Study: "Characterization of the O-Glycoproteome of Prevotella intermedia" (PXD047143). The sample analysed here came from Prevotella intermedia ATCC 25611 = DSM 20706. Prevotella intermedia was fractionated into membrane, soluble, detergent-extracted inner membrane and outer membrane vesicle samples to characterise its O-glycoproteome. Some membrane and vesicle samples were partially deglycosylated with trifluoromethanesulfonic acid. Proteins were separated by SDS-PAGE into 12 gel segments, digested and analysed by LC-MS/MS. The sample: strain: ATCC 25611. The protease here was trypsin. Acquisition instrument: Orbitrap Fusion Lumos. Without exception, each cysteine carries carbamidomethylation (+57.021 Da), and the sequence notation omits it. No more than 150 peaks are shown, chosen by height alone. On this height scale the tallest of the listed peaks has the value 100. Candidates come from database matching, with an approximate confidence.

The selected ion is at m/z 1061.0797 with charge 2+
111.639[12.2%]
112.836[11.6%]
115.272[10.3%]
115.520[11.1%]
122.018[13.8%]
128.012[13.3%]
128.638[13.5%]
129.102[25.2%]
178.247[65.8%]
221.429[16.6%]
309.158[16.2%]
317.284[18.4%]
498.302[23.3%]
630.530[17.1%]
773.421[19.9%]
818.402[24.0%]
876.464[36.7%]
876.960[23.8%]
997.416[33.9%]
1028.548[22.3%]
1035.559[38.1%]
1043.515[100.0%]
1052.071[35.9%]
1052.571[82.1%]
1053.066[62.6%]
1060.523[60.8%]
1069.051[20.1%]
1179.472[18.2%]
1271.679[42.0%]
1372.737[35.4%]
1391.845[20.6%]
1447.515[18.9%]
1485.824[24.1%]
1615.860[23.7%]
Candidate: QLKHEITHVYVGVGGQSIR (prob. 90%)
Chemical formula: C94H153N29O27; Precursor error: -2.0 ppm; Matched intensity: 40%; Residues whose order the peaks leave open: Q1-K3, H4-E5, H8-V9, Y10-V11, G12-R19
Assigned peaks: prec-17^2 (1052.57), prec-17^2 iso1 (1053.07), y12 (1271.68), y10 (1035.56), y16^2 (876.46), prec-18^2 (1052.07), y13 (1372.74), y14 (1485.82), y16^2 iso1 (876.96), y8 (773.42)